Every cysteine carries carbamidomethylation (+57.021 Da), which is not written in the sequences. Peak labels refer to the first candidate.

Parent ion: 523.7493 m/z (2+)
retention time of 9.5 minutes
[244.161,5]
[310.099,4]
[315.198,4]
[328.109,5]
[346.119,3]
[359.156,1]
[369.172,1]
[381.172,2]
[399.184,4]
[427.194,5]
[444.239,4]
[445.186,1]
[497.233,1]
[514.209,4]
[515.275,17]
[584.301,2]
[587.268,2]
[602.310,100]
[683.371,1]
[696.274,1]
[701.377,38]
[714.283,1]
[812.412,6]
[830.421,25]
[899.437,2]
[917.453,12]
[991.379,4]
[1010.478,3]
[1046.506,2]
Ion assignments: 244.161 y2 +PK, 315.198 y3 +A, 444.239 y4 +E, 515.275 y5 +A, 602.310 y6 +S, 701.377 y7 +V, 830.421 y8 +E, 917.453 y9 +S, 346.119 b3 +ESE, 445.186 b4 +V, 584.301 y6-18, 683.371 y7-18, 812.412 y8-18, 899.437 y9-18, 328.109 b3-18, 514.209 b5-18, 714.283 b7-18, 369.172 AEAP internal
Best match: ESEVSAEAPK (prob. 99%)
Modified residues: none
Elemental formula: C43H71N11O19
Mass error: -8.3 ppm
Intensity explained: 89%
Bonds covered: 8 of 9
Order taken from the database: P9-K10

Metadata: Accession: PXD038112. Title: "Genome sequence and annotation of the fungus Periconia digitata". Sample from Periconia digitata. The sample: strain: Y3 (CNCM I-4278); material: mycelium. Digestion protease: trypsin. Measurements were performed with timsTOF Pro as the instrument.